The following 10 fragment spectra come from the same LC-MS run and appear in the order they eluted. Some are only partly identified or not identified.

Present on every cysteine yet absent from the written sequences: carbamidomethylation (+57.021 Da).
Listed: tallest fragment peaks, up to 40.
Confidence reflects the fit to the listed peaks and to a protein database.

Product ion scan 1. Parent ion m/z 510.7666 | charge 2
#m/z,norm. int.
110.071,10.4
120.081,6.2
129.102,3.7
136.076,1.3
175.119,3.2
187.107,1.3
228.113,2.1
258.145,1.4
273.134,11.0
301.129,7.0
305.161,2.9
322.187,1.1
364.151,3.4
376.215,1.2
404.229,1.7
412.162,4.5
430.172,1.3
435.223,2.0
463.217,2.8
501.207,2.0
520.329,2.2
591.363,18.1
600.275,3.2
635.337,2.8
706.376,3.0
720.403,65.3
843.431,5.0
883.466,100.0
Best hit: HYEAVVFR 99%
Calculated monoisotopic mass: 1019.5189 Da; Explained intensity: 92%; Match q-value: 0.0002; Precursor neutral mass: 1019.519 Da
Assigned peaks:
| m/z | ion |
|---|---|
| 175.12 | y1 |
| 322.19 | y2 |
| 520.33 | y4 |
| 591.36 | y5 |
| 720.40 | y6 |
| 883.47 | y7 |
| 301.13 | b2 |
| 430.17 | b3 |
| 501.21 | b4 |
| 600.28 | b5 |
| 305.16 | y2-17 |
| 404.23 | y3-17 |
| 412.16 | b3-18 |
| 273.13 | a2 |
| 364.15 | int YEA |
| 463.22 | int YEAV |
| 110.07 | immonium H |
| 120.08 | immonium F |
| 136.08 | immonium Y |

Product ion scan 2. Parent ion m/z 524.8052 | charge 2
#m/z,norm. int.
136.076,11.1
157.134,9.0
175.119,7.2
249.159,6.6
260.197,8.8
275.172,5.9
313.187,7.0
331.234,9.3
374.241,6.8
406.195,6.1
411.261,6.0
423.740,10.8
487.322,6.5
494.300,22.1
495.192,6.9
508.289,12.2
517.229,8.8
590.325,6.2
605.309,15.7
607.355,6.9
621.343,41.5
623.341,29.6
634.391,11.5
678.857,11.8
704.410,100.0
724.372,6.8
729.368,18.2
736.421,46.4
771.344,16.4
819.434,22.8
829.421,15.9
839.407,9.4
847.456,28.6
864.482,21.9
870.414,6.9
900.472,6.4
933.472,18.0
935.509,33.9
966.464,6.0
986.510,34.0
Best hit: LAQIEYALK 99%
Calculated monoisotopic mass: 1047.5964 Da; Explained intensity: 32%; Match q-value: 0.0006; Precursor neutral mass: 1047.596 Da
Assigned peaks:
| m/z | ion |
|---|---|
| 260.20 | y2 |
| 331.23 | y3 |
| 494.30 | y4 |
| 623.34 | y5 |
| 736.42 | y6 |
| 864.48 | y7 |
| 313.19 | b3 |
| 847.46 | y7-17 |
| 423.74 | y7-18^2 |
| 157.13 | a2 |
| 406.20 | int IEY |
| 136.08 | immonium Y |
Looks chimeric with: INDPVVSFR, charge 2, m/z 523.79; its peaks: y1 175.12, y4 508.29, y5 607.36, y6 704.41, y7 819.43

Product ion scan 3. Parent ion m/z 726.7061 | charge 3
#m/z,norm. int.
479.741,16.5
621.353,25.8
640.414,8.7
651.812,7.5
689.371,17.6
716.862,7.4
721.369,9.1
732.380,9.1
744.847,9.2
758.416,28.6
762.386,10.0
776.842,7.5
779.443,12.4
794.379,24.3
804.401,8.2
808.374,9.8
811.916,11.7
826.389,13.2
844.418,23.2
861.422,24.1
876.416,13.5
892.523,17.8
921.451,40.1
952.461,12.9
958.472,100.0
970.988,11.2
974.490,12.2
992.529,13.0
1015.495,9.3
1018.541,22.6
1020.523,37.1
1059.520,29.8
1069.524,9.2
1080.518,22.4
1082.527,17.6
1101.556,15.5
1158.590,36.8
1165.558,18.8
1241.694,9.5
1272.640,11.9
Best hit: ILANHSNNGVVTPGDNIWTR 90%
Calculated monoisotopic mass: 2177.0978 Da; Explained intensity: 45%; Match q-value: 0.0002; Precursor neutral mass: 2177.096 Da
Assigned peaks:
| m/z | ion |
|---|---|
| 689.37 | y5 |
| 804.40 | y6 |
| 861.42 | y7 |
| 958.47 | y8 |
| 479.74 | y8^2 |
| 1059.52 | y9 |
| 1158.59 | y10 |
| 921.45 | b9 |
| 1020.52 | b10 |
| 732.38 | b7-18 |
| 992.53 | a10 |

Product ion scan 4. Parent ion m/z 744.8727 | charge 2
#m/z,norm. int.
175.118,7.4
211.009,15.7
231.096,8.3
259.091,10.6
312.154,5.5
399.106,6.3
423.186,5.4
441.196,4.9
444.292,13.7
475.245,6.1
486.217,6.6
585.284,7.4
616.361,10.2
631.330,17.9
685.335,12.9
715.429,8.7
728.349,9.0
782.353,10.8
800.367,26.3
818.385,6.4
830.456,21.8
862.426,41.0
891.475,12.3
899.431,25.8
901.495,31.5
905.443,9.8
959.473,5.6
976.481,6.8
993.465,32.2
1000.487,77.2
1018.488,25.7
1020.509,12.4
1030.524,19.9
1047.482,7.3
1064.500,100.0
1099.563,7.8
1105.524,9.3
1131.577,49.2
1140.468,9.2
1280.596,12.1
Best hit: EEVTEADVAEVVAK 99%
Calculated monoisotopic mass: 1487.7355 Da; Explained intensity: 23%; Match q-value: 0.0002; Precursor neutral mass: 1487.731 Da
Assigned peaks:
| m/z | ion |
|---|---|
| 616.36 | y6 |
| 715.43 | y7 |
| 830.46 | y8 |
| 901.50 | y9 |
| 1030.52 | y10 |
| 1131.58 | y11 |
| 259.09 | b2 |
| 441.20 | b4-18 |
| 231.10 | a2 |

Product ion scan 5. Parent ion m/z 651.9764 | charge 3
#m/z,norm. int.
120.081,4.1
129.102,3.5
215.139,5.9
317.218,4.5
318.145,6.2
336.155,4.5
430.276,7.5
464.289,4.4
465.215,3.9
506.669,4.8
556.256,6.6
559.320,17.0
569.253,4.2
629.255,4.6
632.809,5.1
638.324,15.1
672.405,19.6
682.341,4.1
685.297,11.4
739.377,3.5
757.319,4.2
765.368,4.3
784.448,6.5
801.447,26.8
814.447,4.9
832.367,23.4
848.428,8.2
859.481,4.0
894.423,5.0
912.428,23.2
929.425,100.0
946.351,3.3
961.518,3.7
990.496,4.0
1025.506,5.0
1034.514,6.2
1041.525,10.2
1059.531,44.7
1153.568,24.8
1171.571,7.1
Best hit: GVHGAM[Oxidation]LTEIPFEYMSR 90%
Calculated monoisotopic mass: 1952.9125 Da; Explained intensity: 47%; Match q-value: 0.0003; Precursor neutral mass: 1952.907 Da
Assigned peaks:
| m/z | ion |
|---|---|
| 556.26 | y4 |
| 685.30 | y5 |
| 832.37 | y6 |
| 929.43 | y7 |
| 465.22 | y7^2 |
| 569.25 | b6 |
| 682.34 | b7 |
| 912.43 | b9 |
| 1025.51 | b10 |
| 765.37 | b8-18 |
| 848.43 | b9-64 |
| 894.42 | b9-18 |
| 961.52 | b10-64 |
| 129.10 | a2 |
| 215.14 | int LT |
| 120.08 | immonium F |
Looks chimeric with: ELEEEIEALAR, charge 2, m/z 651.33; its peaks: y4 430.28, y5 559.32, y6 672.41, y7 801.45, y9 1059.53

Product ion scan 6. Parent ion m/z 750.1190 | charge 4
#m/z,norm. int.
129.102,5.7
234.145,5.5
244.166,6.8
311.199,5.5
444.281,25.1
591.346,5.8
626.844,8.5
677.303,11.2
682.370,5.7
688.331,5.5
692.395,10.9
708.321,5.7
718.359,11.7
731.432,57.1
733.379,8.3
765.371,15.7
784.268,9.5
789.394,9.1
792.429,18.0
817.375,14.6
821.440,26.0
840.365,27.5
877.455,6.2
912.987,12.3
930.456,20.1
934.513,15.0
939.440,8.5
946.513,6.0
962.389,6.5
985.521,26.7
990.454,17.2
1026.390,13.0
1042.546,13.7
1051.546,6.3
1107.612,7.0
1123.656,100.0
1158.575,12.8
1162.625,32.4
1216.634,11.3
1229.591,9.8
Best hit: KDM[Oxidation]M[Oxidation]DMLEFAGLHGVKPMIETFPLSK 30% / KDMM[Oxidation]DM[Oxidation]LEFAGLHGVKPMIETFPLSK 30% / KDM[Oxidation]MDM[Oxidation]LEFAGLHGVKPMIETFPLSK 30%
The doubt is over which residue is modified.
Precursor neutral mass: 2996.447 Da
Assigned peaks for the first candidate:
| m/z | ion |
|---|---|
| 234.15 | y2 |
| 444.28 | y4 |
| 591.35 | y5 |
| 692.40 | y6 |
| 821.44 | y7 |
| 934.51 | y8 |
| 1162.63 | y10 |
| 792.43 | y14^2 |
| 1107.61 | y20^2 |
| 784.27 | b6 |
| 1026.39 | b8 |
| 129.10 | y1-18 |
| 1042.55 | y19-17^2 |
| 962.39 | b8-64 |

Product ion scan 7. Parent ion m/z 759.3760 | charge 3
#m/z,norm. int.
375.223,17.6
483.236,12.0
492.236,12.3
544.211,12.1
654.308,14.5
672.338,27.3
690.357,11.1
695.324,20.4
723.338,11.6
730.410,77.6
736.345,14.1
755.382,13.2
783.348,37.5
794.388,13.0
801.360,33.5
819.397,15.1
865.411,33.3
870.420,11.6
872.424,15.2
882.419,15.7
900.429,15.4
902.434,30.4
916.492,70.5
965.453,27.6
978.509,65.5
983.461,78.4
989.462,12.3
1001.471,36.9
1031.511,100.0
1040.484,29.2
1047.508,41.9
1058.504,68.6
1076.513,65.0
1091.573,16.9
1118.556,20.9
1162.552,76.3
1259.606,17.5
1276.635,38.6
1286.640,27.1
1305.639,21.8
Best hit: ELKDGEEVTLMDWGNAIVEK 90%
Calculated monoisotopic mass: 2275.1042 Da; Explained intensity: 47%; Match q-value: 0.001; Precursor neutral mass: 2275.106 Da
Assigned peaks:
| m/z | ion |
|---|---|
| 375.22 | y3 |
| 730.41 | y7 |
| 916.49 | y8 |
| 1031.51 | y9 |
| 1162.55 | y10 |
| 801.36 | b7 |
| 900.43 | b8 |
| 1001.47 | b9 |
| 794.39 | y14-17^2 |
| 654.31 | b6-18 |
| 783.35 | b7-18 |
| 882.42 | b8-18 |
| 983.46 | b9-18 |
| 492.24 | b9-18^2 |

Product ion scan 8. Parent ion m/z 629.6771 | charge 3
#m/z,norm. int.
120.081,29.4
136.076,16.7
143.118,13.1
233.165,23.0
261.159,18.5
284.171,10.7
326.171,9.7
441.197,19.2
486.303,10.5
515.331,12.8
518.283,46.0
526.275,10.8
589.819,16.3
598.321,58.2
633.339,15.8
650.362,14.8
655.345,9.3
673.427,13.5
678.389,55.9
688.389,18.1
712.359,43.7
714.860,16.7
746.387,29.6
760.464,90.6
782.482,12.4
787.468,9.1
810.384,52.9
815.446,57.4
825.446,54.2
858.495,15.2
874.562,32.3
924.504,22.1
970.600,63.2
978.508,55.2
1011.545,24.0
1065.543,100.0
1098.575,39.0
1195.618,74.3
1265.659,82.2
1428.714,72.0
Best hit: FLVVYSLSYHYLGGLR 99%
Calculated monoisotopic mass: 1886.0091 Da; Explained intensity: 42%; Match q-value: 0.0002; Precursor neutral mass: 1886.009 Da
Assigned peaks:
| m/z | ion |
|---|---|
| 515.33 | y5 |
| 678.39 | y6 |
| 815.45 | y7 |
| 978.51 | y8 |
| 1065.54 | y9 |
| 589.82 | y10^2 |
| 1265.66 | y11 |
| 633.34 | y11^2 |
| 1428.71 | y12 |
| 714.86 | y12^2 |
| 261.16 | b2 |
| 233.17 | a2 |
| 120.08 | immonium F |
| 136.08 | immonium Y |

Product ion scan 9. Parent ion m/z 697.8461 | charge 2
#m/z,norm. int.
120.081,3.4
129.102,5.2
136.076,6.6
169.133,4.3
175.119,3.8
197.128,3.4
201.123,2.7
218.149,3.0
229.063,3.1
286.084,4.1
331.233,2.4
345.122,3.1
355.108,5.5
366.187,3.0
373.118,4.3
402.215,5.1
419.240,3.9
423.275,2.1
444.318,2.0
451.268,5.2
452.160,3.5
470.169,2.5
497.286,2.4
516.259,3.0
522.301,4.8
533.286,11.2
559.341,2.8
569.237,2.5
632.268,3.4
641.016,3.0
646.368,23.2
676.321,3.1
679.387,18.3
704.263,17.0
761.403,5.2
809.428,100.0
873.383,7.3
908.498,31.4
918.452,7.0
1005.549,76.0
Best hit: MNGSPVYLNPFR 99%
Calculated monoisotopic mass: 1393.6813 Da; Explained intensity: 72%; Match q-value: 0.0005; Precursor neutral mass: 1393.678 Da
Assigned peaks:
| m/z | ion |
|---|---|
| 175.12 | y1 |
| 419.24 | y3 |
| 533.29 | y4 |
| 646.37 | y5 |
| 809.43 | y6 |
| 908.50 | y7 |
| 1005.55 | y8 |
| 402.22 | y3-17 |
| 516.26 | y4-17 |
| 229.06 | b2-17 |
| 286.08 | b3-17 |
| 373.12 | b4-17 |
| 470.17 | b5-17 |
| 569.24 | b6-17 |
| 169.13 | int PV-28 |
| 197.13 | int PV |
| 120.08 | immonium F |
| 136.08 | immonium Y |

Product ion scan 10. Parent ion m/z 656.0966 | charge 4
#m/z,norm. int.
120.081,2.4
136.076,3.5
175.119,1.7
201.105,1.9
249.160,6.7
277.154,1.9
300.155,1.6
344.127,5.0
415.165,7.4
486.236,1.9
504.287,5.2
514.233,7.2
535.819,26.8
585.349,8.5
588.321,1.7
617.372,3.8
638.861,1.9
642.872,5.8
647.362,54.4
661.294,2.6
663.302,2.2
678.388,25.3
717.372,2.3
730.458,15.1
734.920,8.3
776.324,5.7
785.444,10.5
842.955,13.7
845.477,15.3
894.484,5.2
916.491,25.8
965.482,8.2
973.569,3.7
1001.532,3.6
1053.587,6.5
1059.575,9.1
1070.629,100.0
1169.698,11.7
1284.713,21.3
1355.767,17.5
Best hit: IYPMDAVFDTLADVPKDILSNKR 99%
Calculated monoisotopic mass: 2620.3571 Da; Explained intensity: 79%; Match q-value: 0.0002; Precursor neutral mass: 2620.357 Da
Assigned peaks:
| m/z | ion |
|---|---|
| 175.12 | y1 |
| 504.29 | y4 |
| 617.37 | y5 |
| 730.46 | y6 |
| 845.48 | y7 |
| 973.57 | y8 |
| 1070.63 | y9 |
| 535.82 | y9^2 |
| 1169.70 | y10 |
| 585.35 | y10^2 |
| 1284.71 | y11 |
| 642.87 | y11^2 |
| 1355.77 | y12 |
| 678.39 | y12^2 |
| 734.92 | y13^2 |
| 785.44 | y14^2 |
| 842.96 | y15^2 |
| 916.49 | y16^2 |
| 1001.53 | y18^2 |
| 277.15 | b2 |
| 1053.59 | y9-17 |
| 249.16 | a2 |
| 300.16 | int LAD |
| 344.13 | int PMD |
| 415.17 | int PMDA |
| 514.23 | int PMDAV |
| 120.08 | immonium F |
| 136.08 | immonium Y |

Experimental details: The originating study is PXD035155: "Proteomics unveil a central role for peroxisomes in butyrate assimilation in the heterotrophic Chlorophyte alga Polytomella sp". The sample derives from Polytomella sp. SAG 198.80. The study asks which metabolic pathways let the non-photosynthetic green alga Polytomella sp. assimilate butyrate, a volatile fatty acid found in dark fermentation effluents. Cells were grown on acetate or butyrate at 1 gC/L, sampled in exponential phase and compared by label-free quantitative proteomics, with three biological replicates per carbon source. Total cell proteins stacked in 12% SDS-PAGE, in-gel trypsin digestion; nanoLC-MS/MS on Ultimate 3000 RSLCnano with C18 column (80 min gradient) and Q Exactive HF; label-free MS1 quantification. The sample: strain: SAG 198.80; material: cells; medium: HBP medium with butyrate (1 gC/L); time: exponential growth phase. enzyme=trypsin. Note that the instrument was Q Exactive HF.